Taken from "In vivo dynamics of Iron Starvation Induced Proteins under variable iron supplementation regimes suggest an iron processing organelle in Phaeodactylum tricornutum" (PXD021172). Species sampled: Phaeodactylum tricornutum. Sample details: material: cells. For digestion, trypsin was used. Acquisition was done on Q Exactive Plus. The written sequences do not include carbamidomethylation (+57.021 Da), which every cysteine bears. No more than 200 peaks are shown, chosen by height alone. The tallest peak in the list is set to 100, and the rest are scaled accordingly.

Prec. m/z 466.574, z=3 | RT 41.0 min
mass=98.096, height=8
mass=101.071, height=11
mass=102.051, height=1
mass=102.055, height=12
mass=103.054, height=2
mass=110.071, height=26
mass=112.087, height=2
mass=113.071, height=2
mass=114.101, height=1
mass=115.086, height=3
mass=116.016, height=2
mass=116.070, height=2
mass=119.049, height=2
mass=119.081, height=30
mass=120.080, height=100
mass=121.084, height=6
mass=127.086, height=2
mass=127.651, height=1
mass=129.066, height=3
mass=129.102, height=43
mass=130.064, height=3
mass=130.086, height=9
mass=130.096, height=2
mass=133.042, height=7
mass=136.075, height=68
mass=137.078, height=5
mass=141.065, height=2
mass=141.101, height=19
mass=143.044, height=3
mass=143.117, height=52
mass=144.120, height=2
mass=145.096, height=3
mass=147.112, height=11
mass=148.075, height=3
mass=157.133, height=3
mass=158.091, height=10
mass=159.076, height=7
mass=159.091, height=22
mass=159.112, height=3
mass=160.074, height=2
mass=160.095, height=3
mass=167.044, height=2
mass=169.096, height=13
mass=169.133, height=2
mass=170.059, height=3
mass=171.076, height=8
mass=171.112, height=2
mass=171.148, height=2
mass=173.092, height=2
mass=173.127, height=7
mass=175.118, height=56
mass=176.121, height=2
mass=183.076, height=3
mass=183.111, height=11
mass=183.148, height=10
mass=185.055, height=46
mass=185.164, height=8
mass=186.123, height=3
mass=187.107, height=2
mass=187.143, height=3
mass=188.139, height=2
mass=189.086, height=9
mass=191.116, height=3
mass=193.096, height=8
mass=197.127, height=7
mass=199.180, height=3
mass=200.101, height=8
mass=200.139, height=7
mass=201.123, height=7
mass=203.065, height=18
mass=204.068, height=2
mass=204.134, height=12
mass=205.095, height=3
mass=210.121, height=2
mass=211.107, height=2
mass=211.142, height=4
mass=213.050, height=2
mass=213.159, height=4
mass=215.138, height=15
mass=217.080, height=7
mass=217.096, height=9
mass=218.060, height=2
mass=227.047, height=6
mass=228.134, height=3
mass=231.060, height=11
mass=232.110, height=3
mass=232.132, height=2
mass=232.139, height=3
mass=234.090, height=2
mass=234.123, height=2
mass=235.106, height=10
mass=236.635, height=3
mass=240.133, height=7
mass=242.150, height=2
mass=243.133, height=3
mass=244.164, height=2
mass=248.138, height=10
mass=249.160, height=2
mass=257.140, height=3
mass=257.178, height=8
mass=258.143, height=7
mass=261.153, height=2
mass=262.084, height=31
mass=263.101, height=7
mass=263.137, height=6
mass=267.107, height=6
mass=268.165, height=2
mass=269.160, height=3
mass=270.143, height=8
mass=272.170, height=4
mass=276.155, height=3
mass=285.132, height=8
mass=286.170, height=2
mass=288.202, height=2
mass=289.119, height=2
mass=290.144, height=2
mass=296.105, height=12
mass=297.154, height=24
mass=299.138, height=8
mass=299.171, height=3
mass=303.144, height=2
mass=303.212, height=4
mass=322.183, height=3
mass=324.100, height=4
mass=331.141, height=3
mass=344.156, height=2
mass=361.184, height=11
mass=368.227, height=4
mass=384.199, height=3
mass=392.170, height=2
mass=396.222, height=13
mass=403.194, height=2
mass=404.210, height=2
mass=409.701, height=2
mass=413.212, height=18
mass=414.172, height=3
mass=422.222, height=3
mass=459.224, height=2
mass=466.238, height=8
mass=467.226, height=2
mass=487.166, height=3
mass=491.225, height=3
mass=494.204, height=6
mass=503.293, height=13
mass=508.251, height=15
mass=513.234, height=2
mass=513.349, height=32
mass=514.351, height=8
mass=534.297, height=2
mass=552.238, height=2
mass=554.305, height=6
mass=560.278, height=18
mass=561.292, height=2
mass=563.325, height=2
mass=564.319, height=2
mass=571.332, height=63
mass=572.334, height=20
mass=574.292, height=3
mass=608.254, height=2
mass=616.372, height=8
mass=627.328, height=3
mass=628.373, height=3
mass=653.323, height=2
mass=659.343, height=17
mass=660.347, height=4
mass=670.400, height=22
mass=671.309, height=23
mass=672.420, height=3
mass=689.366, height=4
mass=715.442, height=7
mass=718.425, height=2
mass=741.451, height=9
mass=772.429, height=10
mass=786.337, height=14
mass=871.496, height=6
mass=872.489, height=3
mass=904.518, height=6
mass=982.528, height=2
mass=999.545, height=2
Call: DDPAQVIVFHEK (99%)
Elemental formula: C63H96N16O20 | Calculated mass: 1396.6987 Da | Bonds covered: 9 of 11 | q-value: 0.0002 | From protein: Clathrin heavy chain linker core motif domain-containing protein (PTTT1_LOCUS16091, A0A8J9S407) | Organism: Phaeodactylum tricornutum | Neutral mass: 1396.700 Da
Matched peaks: 147.112 [y1], 276.155 [y2], 413.212 [y3], 560.278 [y4], 659.343 [y5], 772.429 [y6], 871.496 [y7], 999.545 [y8], 231.060 [b2], 129.102 [y1-H2O], 130.086 [y1-NH3], 258.143 [y2-H2O], 982.528 [y8-NH3], 213.050 [b2-H2O], 608.254 [b6-H2O], 203.065 [a2], 101.071 [imm Q], 102.055 [imm E], 110.071 [imm H], 120.080 [imm F], 121.084 [imm F 13C], 204.068 [a2 13C], 660.347 [y5 13C]